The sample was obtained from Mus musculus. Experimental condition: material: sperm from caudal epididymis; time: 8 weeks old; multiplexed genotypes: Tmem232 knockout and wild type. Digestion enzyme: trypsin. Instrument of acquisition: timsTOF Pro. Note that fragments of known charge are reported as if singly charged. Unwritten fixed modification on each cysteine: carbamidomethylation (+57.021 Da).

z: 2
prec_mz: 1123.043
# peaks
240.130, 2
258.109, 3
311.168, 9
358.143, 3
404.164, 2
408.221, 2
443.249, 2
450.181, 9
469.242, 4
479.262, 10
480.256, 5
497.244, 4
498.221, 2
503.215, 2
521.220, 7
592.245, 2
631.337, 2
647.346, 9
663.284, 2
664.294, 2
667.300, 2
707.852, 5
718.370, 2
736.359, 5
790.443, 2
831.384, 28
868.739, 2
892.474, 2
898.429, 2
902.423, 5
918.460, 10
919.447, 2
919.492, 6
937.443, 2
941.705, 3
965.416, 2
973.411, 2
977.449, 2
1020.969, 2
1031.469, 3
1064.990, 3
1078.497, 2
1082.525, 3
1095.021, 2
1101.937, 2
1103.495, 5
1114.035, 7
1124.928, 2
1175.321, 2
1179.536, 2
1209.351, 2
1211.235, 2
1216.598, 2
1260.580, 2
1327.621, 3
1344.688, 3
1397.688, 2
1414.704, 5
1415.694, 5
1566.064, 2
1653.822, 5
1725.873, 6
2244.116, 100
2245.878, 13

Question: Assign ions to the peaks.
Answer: 240.13 b_3; 258.11 y_2-H2O; 408.22 b_5; 450.18 y_4; 469.24 int. PAAAAS; 479.26 b_6; 503.22 y_5-H2O; 521.22 y_5; 647.35 b_8; 663.28 y_7; 831.38 y_9; 902.42 y_10; 918.46 b_11; 1031.47 y_11; 1114.04 precursor-H2O^2; 1327.62 y_14; 1397.69 b_16-NH3; 1414.70 b_16; 1653.82 b_19

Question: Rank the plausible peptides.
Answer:
  APAPAAPAAAEPQAEAPAAAASSEQ [very high, 99%]

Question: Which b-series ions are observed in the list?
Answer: b3, b5, b6, b8, b11, b16 and b19.

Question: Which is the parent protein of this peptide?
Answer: Brain acid soluble protein 1 (Basp1, Q91XV3), residues 196 to 220.

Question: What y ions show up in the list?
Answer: y4, y5, y7, y9, y10, y11 and y14.